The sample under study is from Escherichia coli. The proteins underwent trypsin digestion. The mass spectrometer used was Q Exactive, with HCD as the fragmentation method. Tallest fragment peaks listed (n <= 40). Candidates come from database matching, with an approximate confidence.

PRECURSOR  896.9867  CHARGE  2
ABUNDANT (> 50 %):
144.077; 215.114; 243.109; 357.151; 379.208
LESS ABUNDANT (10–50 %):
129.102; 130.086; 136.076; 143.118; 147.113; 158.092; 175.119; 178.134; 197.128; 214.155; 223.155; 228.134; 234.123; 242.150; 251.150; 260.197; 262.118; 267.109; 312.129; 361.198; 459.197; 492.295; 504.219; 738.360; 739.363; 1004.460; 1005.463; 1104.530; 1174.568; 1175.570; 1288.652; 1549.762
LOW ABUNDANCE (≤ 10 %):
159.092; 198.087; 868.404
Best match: HLQIIFEINDYFLK
Match confidence: probable, 90%
Modified residues: none; Formula: C87H129N19O22; Error: +1.6 ppm; Bonds covered: 5 of 13; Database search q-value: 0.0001; Protein's organism: Escherichia coli; Neutral mass: 1791.959 Da; Residues the ladder does not order: H1-L2, I5-F12
Peak assignments:
147.11: y1
260.20: y2
251.15: b2
379.21: b3
492.30: b4
129.10: y1-H2O
130.09: y1-NH3
361.20: b3-H2O
223.16: a2
136.08: imm. Y